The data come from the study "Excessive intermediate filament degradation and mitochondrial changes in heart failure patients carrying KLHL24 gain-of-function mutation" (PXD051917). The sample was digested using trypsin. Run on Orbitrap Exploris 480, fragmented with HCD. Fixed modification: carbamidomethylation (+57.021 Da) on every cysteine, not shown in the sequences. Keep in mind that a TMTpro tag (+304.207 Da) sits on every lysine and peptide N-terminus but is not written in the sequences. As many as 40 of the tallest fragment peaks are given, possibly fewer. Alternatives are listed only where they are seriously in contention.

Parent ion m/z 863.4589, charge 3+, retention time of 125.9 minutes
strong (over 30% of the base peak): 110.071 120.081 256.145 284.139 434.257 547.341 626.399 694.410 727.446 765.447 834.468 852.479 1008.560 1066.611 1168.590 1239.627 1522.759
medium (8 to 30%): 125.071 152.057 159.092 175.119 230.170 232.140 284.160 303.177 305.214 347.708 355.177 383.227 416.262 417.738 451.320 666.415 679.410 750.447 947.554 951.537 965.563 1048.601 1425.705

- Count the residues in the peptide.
  Length: 21 residues.

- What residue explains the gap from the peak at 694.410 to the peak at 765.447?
  Gap of 71.037 observed, consistent with residue mass 71.037 for alanine (A).

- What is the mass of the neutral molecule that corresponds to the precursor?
  (m/z − 1.00728) × 3 = 2587.355 Da.

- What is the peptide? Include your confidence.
  ELFASLTPWACGSHTPLLAGR
Reliability: 0.99
Next best: none found

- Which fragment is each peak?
  110.07 → imm H
120.08 → imm F
159.09 → imm W
175.12 → y(1)
232.14 → y(2)
256.15 → internal-PW-CO
284.14 → internal-PW
303.18 → y(3)
305.21 → intact tag
355.18 → internal-PWA
416.26 → y(4)
434.26 → b(1)
547.34 → b(2)
626.40 → y(6)
666.42 → a(3)
694.41 → b(3)
727.45 → y(7)
765.45 → b(4)
834.47 → b(5)-H2O
852.48 → b(5)
947.55 → b(6)-H2O
951.54 → y(9)
965.56 → b(6)
1008.56 → y(10)
1048.60 → b(7)-H2O
1066.61 → b(7)
1168.59 → y(11)
1239.63 → y(12)
1425.71 → y(13)
1522.76 → y(14)

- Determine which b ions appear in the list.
  b1, b2, b3, b4, b5, b6 and b7.

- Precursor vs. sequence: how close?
  That is an error of +0.3 ppm, since the calculated m/z is 863.4587.